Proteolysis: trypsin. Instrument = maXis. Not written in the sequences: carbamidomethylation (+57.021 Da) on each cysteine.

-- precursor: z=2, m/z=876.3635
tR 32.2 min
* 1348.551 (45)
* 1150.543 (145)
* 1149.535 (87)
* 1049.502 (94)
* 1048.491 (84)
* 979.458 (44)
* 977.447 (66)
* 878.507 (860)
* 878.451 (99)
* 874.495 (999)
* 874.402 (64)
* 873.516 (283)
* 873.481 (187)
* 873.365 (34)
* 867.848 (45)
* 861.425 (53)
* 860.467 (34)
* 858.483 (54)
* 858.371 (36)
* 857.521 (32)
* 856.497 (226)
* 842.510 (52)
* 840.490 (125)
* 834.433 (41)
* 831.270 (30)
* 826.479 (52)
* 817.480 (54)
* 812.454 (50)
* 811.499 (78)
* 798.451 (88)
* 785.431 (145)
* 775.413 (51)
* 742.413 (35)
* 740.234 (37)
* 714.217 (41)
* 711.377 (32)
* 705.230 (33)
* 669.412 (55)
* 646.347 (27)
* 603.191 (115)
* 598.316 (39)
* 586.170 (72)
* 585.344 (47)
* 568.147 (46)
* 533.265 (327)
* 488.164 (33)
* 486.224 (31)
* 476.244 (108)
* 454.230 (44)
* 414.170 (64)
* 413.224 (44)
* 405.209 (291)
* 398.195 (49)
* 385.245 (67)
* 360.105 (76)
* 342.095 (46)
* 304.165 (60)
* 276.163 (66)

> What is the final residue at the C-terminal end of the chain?
That is arginine (R).

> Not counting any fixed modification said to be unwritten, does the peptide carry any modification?
None to report.

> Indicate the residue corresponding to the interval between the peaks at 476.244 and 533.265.
They sit 57.021 apart, and that matches glycine (G) (residue mass 57.021).

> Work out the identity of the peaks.
- y2 +TR, 276.163
- y3 +E, 405.209
- y4 +A, 476.244
- y5 +G, 533.265
- y6 +L, 646.347
- y9 +DDT, 977.447
- y10 +A, 1048.491
- y11 +T, 1149.535
- b3 +DDE, 360.105
- b5 +NE, 603.191
- b3-H2O, 342.095
- b5-NH3, 586.170
- parent-NH3²⁺, 867.848
- int(DENE), 488.164
- y10+i, 1049.502

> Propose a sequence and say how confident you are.
1) DDENETADDTLGAETR (confidence 99%)

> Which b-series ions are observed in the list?
b3 and b5.

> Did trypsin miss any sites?
None.

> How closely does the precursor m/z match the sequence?
Theoretical m/z 876.3637; mass error -0.3 ppm.

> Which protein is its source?
GTPase LSG1-1 (LSG1-1, Q9SHS8), residues 474 to 489; number of other genes with the same peptide: 1.